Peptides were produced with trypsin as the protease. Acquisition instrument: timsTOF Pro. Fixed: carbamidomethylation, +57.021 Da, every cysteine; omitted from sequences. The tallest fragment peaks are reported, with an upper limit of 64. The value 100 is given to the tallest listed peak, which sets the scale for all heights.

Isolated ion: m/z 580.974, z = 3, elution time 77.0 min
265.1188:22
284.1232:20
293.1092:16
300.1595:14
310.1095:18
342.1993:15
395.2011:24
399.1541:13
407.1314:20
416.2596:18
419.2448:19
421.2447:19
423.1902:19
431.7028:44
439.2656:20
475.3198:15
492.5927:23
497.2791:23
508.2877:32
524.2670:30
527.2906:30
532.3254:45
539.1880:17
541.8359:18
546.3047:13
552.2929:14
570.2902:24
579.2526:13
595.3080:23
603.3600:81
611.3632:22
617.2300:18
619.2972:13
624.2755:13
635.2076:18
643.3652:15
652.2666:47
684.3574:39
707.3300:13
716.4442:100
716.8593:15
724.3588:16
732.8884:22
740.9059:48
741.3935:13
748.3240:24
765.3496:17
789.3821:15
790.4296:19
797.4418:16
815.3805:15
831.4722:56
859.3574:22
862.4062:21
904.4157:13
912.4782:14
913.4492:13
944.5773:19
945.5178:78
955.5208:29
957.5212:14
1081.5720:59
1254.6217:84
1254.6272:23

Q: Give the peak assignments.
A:
419.2448 → y3
532.3254 → y4
603.3600 → y5
716.4442 → y6
831.4722 → y7
945.5178 → y8
1254.6272 → y11
684.3574 → y12++
740.9059 → y13++
619.2972 → y11-NH3++
342.1993 → int(LID)

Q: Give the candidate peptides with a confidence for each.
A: YPLIDGHNDLALMLR
P(correct): 99%
Competing matches: -

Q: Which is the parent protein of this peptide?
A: Dipeptidase (GSONMT00015827001, A0A060YFF0, Oncorhynchus mykiss), residues 43 to 57 (other genes whose proteins hold it: 5).

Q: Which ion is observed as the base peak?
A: You are looking at y6 at m/z 716.4442, which corresponds to the last 6 residues (LALMLR), charge 1+.

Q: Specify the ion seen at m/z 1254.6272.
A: The peak at m/z 1254.6272 belongs to y11, i.e. the last 11 residues (DGHNDLALMLR), charge 1+.

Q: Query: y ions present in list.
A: y3, y4, y5, y6, y7, y8, y11, y12 and y13.